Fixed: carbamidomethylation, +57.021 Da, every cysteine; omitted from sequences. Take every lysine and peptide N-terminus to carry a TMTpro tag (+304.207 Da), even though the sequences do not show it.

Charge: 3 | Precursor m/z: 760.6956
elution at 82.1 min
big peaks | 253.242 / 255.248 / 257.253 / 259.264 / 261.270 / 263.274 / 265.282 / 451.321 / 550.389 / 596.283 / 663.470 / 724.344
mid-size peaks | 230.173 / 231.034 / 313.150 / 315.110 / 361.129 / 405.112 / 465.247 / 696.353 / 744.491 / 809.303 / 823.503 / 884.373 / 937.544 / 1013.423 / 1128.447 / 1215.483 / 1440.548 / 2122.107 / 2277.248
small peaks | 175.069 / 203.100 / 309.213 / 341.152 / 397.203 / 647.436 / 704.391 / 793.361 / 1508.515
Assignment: CMQCEDSQNCLVK [very high, 99%]
Theoretical neutral mass: 2279.0664 Da
Error: -0.6 ppm
Share of listed intensity explained: 26%
Bond coverage: 12 of 12
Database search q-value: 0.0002
What each peak is:
b3 724.344
y2 550.389
y1 451.321
y3 663.470
b2 596.283
b4 884.373
y5 937.544
b5 1013.423
b6 1128.447
b1 465.247
y4 823.503
a3 696.353
b7 1215.483
b9-NH3 1440.548

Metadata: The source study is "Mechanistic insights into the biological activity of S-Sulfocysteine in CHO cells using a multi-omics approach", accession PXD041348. In terms of species, the sample is from Cricetulus griseus. Sample details: run type: fraction series; strain: CHO-K1 GS; material: cells; extract: tryptic peptides, high pH reversed-phase fraction; fraction: fraction 2. The protease used was trypsin. Instrument used: timsTOF Pro.